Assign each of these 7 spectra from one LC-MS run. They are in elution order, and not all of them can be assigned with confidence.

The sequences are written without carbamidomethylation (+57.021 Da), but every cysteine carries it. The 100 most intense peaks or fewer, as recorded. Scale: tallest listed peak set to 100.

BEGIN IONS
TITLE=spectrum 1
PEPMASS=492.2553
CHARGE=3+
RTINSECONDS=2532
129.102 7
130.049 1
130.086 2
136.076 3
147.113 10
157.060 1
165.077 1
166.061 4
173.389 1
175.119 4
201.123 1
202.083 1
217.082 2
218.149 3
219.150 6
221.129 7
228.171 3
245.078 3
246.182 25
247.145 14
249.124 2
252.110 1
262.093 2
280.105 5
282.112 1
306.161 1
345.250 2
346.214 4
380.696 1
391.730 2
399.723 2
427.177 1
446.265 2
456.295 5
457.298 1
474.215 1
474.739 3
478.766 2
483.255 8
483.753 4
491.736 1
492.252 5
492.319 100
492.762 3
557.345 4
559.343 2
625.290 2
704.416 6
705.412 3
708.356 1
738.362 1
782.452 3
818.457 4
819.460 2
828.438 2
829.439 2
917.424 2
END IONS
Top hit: unknown

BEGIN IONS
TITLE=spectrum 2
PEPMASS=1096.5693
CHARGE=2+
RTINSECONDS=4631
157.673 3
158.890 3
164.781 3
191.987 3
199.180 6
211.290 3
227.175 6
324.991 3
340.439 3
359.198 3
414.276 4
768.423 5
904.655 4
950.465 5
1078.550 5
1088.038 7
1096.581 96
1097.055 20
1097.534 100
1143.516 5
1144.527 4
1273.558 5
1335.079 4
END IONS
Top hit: unassigned

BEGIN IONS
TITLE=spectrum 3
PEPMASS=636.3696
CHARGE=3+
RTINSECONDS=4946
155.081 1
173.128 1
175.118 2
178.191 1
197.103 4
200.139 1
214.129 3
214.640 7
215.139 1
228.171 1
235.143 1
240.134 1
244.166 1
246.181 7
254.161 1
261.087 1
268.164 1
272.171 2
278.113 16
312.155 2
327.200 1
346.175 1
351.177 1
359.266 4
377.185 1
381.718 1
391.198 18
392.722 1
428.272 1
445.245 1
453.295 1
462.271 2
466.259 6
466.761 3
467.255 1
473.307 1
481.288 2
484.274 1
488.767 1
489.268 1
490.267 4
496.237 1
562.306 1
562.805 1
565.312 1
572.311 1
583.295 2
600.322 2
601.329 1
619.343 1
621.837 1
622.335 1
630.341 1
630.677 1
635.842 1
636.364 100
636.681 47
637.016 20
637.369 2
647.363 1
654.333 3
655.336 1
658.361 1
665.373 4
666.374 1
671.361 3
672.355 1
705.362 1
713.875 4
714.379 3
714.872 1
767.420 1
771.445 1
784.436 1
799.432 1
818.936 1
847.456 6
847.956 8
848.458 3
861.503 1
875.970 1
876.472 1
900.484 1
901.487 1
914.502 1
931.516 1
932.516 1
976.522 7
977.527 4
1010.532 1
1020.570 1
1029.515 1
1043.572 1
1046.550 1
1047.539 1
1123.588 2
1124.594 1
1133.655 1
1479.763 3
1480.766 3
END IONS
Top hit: none found
Some peaks fit a peptide that may have been co-isolated: GRPGLPSPVDFLAGDRPR, 3+, precursor 636.35. Ions: y1 175.118, b2 214.129, y2 272.171, y3 428.272, b5 481.288, y5 600.322, b7 665.373, y6 671.361, y8 931.516, b10 976.522, b11 1123.588, b15 1479.763

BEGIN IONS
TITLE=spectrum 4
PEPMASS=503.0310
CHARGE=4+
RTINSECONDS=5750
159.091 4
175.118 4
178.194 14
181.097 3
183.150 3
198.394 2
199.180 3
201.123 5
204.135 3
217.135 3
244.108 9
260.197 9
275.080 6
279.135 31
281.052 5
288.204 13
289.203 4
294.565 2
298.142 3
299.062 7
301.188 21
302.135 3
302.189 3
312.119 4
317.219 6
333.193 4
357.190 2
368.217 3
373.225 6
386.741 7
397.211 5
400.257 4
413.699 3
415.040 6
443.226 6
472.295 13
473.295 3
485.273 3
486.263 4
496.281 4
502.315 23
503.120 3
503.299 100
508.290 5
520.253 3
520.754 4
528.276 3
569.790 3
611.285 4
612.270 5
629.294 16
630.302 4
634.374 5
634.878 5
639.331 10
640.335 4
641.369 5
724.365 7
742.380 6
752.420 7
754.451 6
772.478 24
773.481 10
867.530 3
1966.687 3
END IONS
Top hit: no reliable match

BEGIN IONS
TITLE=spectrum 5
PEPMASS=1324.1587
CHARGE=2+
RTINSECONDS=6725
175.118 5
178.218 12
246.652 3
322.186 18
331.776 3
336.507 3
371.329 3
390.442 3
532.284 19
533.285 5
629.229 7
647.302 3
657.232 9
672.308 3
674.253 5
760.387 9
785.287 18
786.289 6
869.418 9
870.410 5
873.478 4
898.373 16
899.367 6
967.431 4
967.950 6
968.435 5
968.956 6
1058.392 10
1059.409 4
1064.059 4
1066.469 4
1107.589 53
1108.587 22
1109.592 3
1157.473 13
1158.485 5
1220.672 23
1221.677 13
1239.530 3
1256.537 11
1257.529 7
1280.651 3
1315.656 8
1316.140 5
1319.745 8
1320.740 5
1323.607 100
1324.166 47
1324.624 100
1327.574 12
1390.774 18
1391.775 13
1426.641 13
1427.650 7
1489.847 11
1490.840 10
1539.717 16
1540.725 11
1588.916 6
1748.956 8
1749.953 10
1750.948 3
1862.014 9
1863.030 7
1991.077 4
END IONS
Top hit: no peptide assigned
Some peaks fit a peptide that may have been co-isolated: TCEEHQLCVVAVLPHILDTGAAGR, 2+, precursor 1323.66. Ions: y1 175.118, y6 532.284, b5 657.232, b6 785.287, y9 873.478, b7 898.373, y11 1107.589, b9 1157.473, y12 1220.672, b10 1256.537, y13 1319.745, b11 1327.574, y14 1390.774, b12 1426.641, y15 1489.847, y16 1588.916, y17 1748.956

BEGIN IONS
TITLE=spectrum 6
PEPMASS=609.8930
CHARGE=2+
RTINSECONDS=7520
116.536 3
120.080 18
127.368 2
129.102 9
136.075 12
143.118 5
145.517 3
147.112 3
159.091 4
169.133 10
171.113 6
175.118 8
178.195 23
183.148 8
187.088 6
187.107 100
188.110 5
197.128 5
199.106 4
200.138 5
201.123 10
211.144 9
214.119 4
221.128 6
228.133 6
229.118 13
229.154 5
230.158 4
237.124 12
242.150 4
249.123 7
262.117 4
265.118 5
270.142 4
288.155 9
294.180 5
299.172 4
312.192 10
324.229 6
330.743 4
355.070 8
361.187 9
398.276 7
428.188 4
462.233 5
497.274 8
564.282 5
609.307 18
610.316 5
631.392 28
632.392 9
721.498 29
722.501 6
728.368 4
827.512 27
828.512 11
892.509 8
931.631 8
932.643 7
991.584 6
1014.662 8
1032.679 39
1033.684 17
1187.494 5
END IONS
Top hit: no reliable match

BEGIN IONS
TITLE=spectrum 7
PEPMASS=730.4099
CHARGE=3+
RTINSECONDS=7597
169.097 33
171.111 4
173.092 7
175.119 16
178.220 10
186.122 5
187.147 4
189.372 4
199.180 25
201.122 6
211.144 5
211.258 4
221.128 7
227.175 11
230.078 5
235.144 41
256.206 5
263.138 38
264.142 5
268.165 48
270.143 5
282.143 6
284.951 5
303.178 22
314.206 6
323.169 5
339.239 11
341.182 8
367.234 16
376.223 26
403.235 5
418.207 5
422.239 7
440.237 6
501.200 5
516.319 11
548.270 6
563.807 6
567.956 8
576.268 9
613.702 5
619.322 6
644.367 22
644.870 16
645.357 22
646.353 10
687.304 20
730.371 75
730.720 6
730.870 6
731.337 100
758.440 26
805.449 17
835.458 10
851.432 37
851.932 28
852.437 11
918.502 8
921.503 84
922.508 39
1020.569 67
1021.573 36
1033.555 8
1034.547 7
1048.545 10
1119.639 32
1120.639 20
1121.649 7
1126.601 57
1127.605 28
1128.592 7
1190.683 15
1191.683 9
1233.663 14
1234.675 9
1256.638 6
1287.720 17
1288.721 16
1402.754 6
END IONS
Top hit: not identified

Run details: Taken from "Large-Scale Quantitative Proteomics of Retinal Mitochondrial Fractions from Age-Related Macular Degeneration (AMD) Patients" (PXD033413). Organism of origin: Homo sapiens. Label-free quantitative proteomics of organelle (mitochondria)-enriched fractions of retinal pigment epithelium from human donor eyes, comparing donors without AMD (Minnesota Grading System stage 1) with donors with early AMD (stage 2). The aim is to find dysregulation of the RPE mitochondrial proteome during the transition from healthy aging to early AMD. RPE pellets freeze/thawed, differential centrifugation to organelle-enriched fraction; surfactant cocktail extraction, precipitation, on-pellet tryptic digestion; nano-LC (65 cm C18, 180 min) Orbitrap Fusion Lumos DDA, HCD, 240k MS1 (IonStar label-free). Experimental condition: material: retinal pigment epithelium, organelle-enriched fraction; clinical group: no AMD (Minnesota Grading System stage 1). Digestion: trypsin. Tandem mass spectra were obtained on Orbitrap Fusion Lumos.